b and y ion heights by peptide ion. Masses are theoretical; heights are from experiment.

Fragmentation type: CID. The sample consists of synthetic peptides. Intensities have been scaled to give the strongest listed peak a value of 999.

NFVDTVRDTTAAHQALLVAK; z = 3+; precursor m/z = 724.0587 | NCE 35
218.150 44 y2
262.119 82 b2
272.197 2 y5++
317.218 61 y3
361.187 103 b3
416.719 4 b7++
430.302 41 y4
440.274 277 y8++
474.233 13 b8++
475.793 65 y9++
511.311 36 y10++
543.386 91 y5
561.835 36 y11++
575.280 18 b10++
577.262 18 b5
610.799 37 b11++
612.359 260 y12++
614.424 246 y6
646.318 92 b12++
669.872 21 y13++
676.330 21 b6
714.847 274 b13++
742.482 213 y7
747.923 35 y14++
778.876 273 b14++
797.457 108 y15++
814.395 210 b15++
832.431 67 b7
847.981 276 y16++
870.937 510 b16++
879.541 261 y8
905.495 599 y17++
927.479 603 b17++
947.458 257 b8
950.578 111 y9
955.029 999 y18++
977.013 588 b18++
1021.615 105 y10
1048.506 26 b9
1122.663 18 y11
1149.553 44 b10
1220.591 82 b11
1223.711 11 y12
1291.628 191 b12
1338.738 4 y13
1428.687 13 b13
1494.839 1 y14
1556.745 3 b14
1593.907 2 y15

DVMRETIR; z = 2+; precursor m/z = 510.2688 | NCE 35
175.119 160 y1
215.103 83 b2
288.203 126 y2
316.147 50 b5++
346.143 138 b3
366.671 52 b6++
389.251 350 y3
403.221 33 y6++
423.213 138 b7++
452.755 221 y7++
518.293 51 y4
631.287 999 b5
674.394 45 y5
732.334 54 b6
805.435 10 y6
845.419 211 b7
904.503 26 y7

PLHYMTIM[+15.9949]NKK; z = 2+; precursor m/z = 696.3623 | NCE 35
211.144 3 b2
275.208 14 y2
325.189 8 y5++
348.203 143 b3
372.181 21 b6++
389.251 43 y3
428.723 13 b7++
441.233 9 y7++
502.241 21 b8++
511.266 139 b4
536.286 84 y4
559.262 226 b9++
591.294 999 y9++
642.307 288 b5
647.836 133 y10++
649.370 106 y5
743.354 63 b6
750.418 186 y6
856.439 61 b7
881.458 312 y7
1003.474 70 b8
1044.522 340 y8
1117.517 85 b9
1181.581 89 y9
1245.612 72 b10
1294.665 4 y10

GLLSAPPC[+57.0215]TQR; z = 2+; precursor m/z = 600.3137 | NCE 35
171.113 2 b2
175.119 31 y1
284.197 30 b3
303.178 5 y2
331.158 8 y5++
371.229 35 b4
379.684 99 y6++
404.225 10 y3
415.203 16 y7++
442.266 301 b5
458.719 32 y8++
515.261 73 y9++
539.319 22 b6
564.256 16 y4
571.803 99 y10++
636.372 17 b7
661.309 64 y5
758.361 999 y6
796.402 14 b8
829.398 82 y7
897.450 7 b9
916.431 90 y8
1025.508 96 b10
1029.515 3 y9
1142.599 1 y10

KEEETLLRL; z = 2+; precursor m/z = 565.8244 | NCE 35
258.145 55 b2
288.203 108 y2
308.213 5 y5++
309.142 1 b5++
387.187 53 b3
401.287 150 y3
437.256 17 y7++
500.277 426 b8++
501.777 29 y8++
514.371 135 y4
516.230 56 b4
615.419 323 y5
617.278 31 b5
730.362 54 b6
744.461 307 y6
843.446 67 b7
873.504 875 y7
999.547 30 b8
1002.547 999 y8

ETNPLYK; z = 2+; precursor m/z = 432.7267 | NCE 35
147.113 185 y1
231.098 20 b2
310.176 999 y2
317.682 92 y5++
345.140 4 b3
423.260 91 y3
520.313 942 y4
555.277 6 b5
634.356 121 y5
718.341 7 b6
735.404 3 y6

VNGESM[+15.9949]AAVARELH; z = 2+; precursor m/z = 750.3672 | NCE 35
269.161 77 y2
550.779 833 y10++
554.305 350 y4
616.290 110 b12++
625.342 361 y5
634.250 165 b6
643.812 266 y12++
672.832 633 b13++
700.833 300 y13++
724.410 408 y6
795.447 870 y7
866.484 540 y8
1013.520 95 y9
1100.552 470 y10
1231.574 556 b12
1286.616 158 y12
1344.658 999 b13

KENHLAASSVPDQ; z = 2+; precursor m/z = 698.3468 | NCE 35
258.145 13 b2
262.103 49 y2
347.188 8 b6++
359.156 665 y3
372.188 5 b3
426.222 3 b8++
458.225 59 y4
469.738 8 b9++
509.247 40 b4
512.757 3 y10++
519.272 83 b10++
545.257 29 y5
567.799 28 b11++
622.331 97 b5
625.312 301 b12++
632.289 54 y6
634.299 68 y12++
693.368 4 b6
703.326 2 y7
764.405 113 b7
774.363 48 y8
851.437 51 b8
887.447 18 y9
938.469 48 b9
1024.506 9 y10
1037.537 999 b10
1134.590 8 b11
1138.549 9 y11
1249.617 66 b12
1267.591 50 y12

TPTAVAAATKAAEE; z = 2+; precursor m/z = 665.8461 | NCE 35
199.108 18 b2
277.103 111 y2
300.155 16 b3
348.140 55 y3
360.182 15 y7++
371.193 130 b4
395.701 7 y8++
419.177 82 y4
431.219 1 y9++
456.761 11 b10++
470.261 310 b5
480.753 9 y10++
492.280 67 b11++
516.272 4 y11++
527.798 95 b12++
541.298 284 b6
547.272 354 y5
566.796 24 y12++
592.320 484 b13++
612.335 276 b7
615.322 52 y13++
648.320 426 y6
683.372 215 b8
719.357 527 y7
784.420 167 b9
790.394 608 y8
861.431 999 y9
912.515 158 b10
960.500 301 y10
983.552 249 b11
1031.537 80 y11
1054.589 728 b12
1132.584 61 y12
1183.632 215 b13
1229.637 2 y13

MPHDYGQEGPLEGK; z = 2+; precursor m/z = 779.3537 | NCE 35
229.101 1 b2
333.177 4 y3
365.193 1 y7++
366.159 4 b3
446.261 1 y4
479.690 1 b8++
481.186 6 b4
508.201 1 b9++
539.264 1 y10++
543.314 7 y5
556.727 1 b10++
596.778 2 y11++
600.335 22 y6
613.269 1 b11++
644.250 7 b5
665.307 999 y12++
677.790 3 b12++
701.271 3 b6
706.301 2 b13++
713.833 29 y13++
729.378 7 y7
829.330 4 b7
857.436 3 y8
914.458 22 y9
958.372 13 b8
1015.394 4 b9
1077.521 40 y10
1112.447 1 b10
1192.548 22 y11
1225.531 5 b11
1329.607 7 y12
1354.573 14 b12
1411.595 1 b13
1426.660 1 y13